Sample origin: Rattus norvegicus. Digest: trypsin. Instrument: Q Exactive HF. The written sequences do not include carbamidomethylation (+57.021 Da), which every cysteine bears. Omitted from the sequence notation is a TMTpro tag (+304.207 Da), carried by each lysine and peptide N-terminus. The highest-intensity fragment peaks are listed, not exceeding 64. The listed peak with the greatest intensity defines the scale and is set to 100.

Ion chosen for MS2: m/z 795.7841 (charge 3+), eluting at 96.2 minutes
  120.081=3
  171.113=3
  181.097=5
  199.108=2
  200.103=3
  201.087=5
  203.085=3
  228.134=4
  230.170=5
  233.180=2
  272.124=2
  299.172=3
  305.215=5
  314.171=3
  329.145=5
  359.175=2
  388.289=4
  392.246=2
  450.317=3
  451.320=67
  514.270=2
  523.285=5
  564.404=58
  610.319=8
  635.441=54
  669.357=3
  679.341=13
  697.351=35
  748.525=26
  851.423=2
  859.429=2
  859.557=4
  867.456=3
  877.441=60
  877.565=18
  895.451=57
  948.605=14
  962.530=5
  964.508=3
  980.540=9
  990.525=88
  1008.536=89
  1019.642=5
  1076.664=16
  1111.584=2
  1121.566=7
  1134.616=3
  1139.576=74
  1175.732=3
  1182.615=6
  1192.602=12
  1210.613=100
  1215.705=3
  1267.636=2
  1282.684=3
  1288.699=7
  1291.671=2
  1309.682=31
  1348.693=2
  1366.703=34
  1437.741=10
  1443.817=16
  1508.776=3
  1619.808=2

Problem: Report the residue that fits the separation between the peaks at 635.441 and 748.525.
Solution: Between the peaks lies a gap of 113.084, matching leucine or isoleucine (L/I), for which the residue mass is 113.084.

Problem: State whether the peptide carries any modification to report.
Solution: None to report.

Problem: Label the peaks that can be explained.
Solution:
451.320 y1
564.404 y2
635.441 y3
748.525 y4
877.565 y5
948.605 y6
1019.642 y7
1076.664 y8
1175.732 y9
392.246 b1
523.285 b2
610.319 b3
697.351 b4
895.451 b6
1008.536 b7
1139.576 b8
1210.613 b9
1309.682 b10
1366.703 b11
1437.741 b12
1508.776 b13
859.557 y5-H2O
679.341 b4-H2O
877.441 b6-H2O
990.525 b7-H2O
1121.566 b8-H2O
1192.602 b9-H2O
1291.671 b10-H2O
1348.693 b11-H2O
1619.808 b14-H2O
669.357 a4
867.456 a6
980.540 a7
1111.584 a8
1182.615 a9
171.113 int(AV)
181.097 int(PT-H2O)
199.108 int(PT)
200.103 int(GAA)
201.087 int(AE)
203.085 int(MA)
228.134 int(AVG)
272.124 int(SSP)
299.172 int(AVGA)
314.171 int(AEL)
329.145 int(GAAE)
359.175 int(MAVG)
514.270 int(PTIMA)
305.215 whole tag

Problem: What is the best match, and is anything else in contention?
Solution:
1. SMSSPTIMAVGAAELALK (very high)

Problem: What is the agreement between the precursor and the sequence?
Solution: The computed m/z is 795.7841; the error is therefore 0.0 ppm.

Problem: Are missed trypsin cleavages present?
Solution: No.

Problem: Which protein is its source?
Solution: 3-oxoacyl-[acyl-carrier-protein] synthase, mitochondrial (Oxsm, G3V6R7), residues 111 to 128.

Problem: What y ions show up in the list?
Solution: y1, y2, y3, y4, y5, y6, y7, y8 and y9.